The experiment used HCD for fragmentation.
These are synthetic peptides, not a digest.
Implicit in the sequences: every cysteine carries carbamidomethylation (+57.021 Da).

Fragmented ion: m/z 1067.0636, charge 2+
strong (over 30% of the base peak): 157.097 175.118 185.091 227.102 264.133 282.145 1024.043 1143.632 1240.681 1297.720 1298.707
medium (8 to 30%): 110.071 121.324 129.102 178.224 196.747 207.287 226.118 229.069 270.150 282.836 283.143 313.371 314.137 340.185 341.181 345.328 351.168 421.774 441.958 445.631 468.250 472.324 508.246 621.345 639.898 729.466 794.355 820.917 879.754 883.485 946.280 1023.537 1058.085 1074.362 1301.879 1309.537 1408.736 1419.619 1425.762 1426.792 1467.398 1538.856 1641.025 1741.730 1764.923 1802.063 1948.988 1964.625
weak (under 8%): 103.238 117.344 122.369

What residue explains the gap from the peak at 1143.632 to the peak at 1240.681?
Measured gap 97.049 versus residue mass 97.053: a match to proline (P).

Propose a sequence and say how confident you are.
SPPSPELQGPPSTEKEAILR
How sure: confident

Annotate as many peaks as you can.
y1: 175.118
y4: 472.324
y6: 729.466
y10: 1143.632
y11: 1240.681
y12: 1297.720
y13: 1425.762
y14: 1538.856
y16: 1764.923
y19^2+: 1023.537
b2: 185.091
b3: 282.145
y13-17: 1408.736
b3-18: 264.133
b4-18: 351.168
a2: 157.097
internal PE: 227.102
internal PEL: 340.185
y19^2+ isotope: 1024.043

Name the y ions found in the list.
y1, y4, y6, y10, y11, y12, y13, y14, y16 and y19.

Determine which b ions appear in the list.
b2 and b3.

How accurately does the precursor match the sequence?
+0.6 ppm, based on a calculated m/z of 1067.0630.

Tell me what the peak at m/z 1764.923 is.
The peak at m/z 1764.923 belongs to y16, i.e. the last 16 residues (PELQGPPSTEKEAILR), charge 1+.